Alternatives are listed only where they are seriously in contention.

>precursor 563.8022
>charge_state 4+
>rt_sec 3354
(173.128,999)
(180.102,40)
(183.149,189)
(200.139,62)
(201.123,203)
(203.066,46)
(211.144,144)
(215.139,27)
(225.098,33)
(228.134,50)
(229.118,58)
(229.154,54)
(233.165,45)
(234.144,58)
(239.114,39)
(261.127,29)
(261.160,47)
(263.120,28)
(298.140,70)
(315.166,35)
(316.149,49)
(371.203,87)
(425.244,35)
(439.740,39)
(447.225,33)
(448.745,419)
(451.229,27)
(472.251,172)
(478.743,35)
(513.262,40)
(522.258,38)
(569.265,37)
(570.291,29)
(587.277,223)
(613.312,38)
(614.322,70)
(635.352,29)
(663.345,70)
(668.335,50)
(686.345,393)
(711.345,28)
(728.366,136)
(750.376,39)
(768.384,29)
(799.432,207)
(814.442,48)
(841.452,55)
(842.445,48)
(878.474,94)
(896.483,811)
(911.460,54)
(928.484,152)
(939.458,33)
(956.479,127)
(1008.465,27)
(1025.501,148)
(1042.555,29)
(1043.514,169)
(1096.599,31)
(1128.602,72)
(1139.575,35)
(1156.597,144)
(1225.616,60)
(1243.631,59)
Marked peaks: a2 at 173.128, internal LP-CO at 183.149, internal LN-CO at 200.139, b2 at 201.123, internal DS at 203.066, internal LP at 211.144, internal HS at 225.098, internal LN at 228.134, internal LD at 229.118, y2 at 234.144, internal TH at 239.114, b3-NH3 at 298.140, b3 at 315.166, internal LDS at 316.149, y3 at 371.203, y8-H2O 2+ at 439.740, y8 2+ at 448.745, y4 at 472.251, y5-H2O at 569.265, b10-NH3 2+ at 570.291, y5 at 587.277, b11-H2O 2+ at 613.312, internal PLVDTH at 663.345, y6-H2O at 668.335, y6 at 686.345, y7 at 799.432, b7 at 814.442, y8-H2O at 878.474, y8 at 896.483, b8-NH3 at 911.460, b8 at 928.484, y10 at 1096.599, a10 at 1128.602, b10-NH3 at 1139.575, b10 at 1156.597, b11-H2O at 1225.616, b11 at 1243.631
ID: SLNLRETNLDSLPLVDTHSK (prob. 98%)
Calculated monoisotopic mass: 2251.1808 Da | Precursor mass error: -0.5 ppm | Explained intensity: 79% | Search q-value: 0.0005 | Cleavage: one end was not made by the enzyme

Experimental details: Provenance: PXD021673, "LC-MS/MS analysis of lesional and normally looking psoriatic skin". Taxonomy: Homo sapiens. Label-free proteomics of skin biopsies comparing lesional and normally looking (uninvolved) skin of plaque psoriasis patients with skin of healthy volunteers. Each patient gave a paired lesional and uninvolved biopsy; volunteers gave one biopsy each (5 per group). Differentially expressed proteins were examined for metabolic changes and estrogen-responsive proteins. Punch biopsies homogenised in liquid nitrogen, SDC lysis with TCEP/chloroacetamide, trypsin digestion, SDB-RPS StageTip cleanup; nano-LC on C18 column (55 min gradient), Q Exactive Plus DDA with HCD, label-free MaxQuant quantification. The sample: material: healthy skin; clinical group: healthy volunteer. Proteolysis: trypsin. Ion dissociation was performed by HCD.